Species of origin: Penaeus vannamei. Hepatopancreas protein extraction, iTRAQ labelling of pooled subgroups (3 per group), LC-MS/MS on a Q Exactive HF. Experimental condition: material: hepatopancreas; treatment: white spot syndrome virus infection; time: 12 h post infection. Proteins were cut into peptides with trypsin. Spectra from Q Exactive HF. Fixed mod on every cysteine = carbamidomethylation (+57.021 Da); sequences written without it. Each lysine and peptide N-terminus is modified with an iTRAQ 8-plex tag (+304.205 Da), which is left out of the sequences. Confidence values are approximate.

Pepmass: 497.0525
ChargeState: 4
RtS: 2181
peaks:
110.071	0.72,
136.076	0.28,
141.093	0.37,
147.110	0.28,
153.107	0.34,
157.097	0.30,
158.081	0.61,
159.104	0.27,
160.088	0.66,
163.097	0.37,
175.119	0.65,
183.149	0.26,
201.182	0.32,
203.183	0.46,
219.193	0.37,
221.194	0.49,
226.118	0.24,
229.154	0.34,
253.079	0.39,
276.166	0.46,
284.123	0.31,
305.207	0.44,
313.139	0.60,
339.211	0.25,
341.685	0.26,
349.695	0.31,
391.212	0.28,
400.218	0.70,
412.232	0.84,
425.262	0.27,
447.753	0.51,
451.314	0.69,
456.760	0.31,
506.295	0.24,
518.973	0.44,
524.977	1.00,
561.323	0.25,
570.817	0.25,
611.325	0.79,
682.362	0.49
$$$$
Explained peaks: b3 561.323, b4++ 349.695, b5++ 400.218, b6++ 456.760, b7++ 506.295, b8++ 570.817, b9+++ 524.977, b5-H2O++ 391.212, b6-H2O++ 447.753, immonium H 110.071
First choice: ANAHTLVEKPLIA (95%)
Modifications: only the fixed ones
Formula: C76[13C]14H153N23[15N]2O24
Calculated mass: 1984.1931 Da
Precursor mass error: -6.1 ppm
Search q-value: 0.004
Protein match: Putative xanthine dehydrogenase-like (C7M84_017828, A0A3R7LTW6)
Protein positions: 1251-1263
Neutral mass: 1984.181 Da
Peptide ends: one end was not made by the enzyme
Residues the ladder does not order: A1-A3, P10-A13